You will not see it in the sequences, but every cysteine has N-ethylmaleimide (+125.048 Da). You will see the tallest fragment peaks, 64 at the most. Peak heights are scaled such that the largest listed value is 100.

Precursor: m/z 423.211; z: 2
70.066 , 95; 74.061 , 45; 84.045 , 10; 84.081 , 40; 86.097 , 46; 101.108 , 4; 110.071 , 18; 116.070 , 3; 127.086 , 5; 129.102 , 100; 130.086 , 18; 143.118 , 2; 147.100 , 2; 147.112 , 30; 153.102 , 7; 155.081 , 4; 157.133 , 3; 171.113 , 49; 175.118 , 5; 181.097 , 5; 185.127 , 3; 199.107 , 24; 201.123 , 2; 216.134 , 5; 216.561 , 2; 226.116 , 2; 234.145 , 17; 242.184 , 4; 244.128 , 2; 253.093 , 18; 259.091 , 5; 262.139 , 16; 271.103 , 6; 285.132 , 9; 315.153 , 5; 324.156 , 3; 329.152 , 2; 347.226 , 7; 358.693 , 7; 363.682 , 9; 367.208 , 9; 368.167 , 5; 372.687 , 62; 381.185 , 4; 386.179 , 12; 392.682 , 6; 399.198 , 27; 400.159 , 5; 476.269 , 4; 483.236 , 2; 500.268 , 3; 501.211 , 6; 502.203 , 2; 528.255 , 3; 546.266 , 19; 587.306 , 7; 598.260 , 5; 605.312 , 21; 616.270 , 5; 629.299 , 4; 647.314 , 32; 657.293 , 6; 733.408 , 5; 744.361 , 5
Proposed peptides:
  TPTFHDK, 99%
PTMs: none
Chemical formula: C38H56N10O12
Calculated mass: 844.4079 Da
Explained intensity: 75%
Backbone bonds with an ion: 6 of 6
Protein: Cytochrome c oxidase subunit 7B, mitochondrial (Cox7b, P80431)
Location: 30-36
Species: Rattus norvegicus
Precursor neutral mass: 844.407 Da
Residues the ladder does not order: none
Fragment ions: 129.10 is y1-H2O, 70.07 is P immonium, 372.69 is y6^2, 171.11 is a2, 74.06 is a1, 84.08 is K-NH3 immonium, 647.31 is y5, 147.11 is y1, 399.20 is y3, 199.11 is b2, 546.27 is y4, 110.07 is H immonium, 130.09 is y1-NH3, 253.09 is int(HD), 262.14 is y2, 386.18 is int(TFH), 363.68 is y6-H2O^2, 285.13 is int(FH), 501.21 is int(TFHD), 315.15 is y5-H2O^2, 598.26 is int(PTFHD), 400.16 is int(FHD), 181.10 is b2-H2O, 744.36 is y6, 381.19 is y3-H2O, 629.30 is y5-H2O, 101.11 is K immonium, 528.26 is y4-H2O, 244.13 is y2-H2O, 483.24 is int(PTFH)

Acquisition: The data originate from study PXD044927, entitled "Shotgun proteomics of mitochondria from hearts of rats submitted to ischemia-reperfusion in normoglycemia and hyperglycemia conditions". Origin (species): Rattus norvegicus. Sample conditions: material: cardiac mitochondria; treatment: ex vivo ischemia-reperfusion; medium: hyperglycemic Krebs-Henseleit buffer. Digestion: trypsin. Instrument: Q Exactive HF.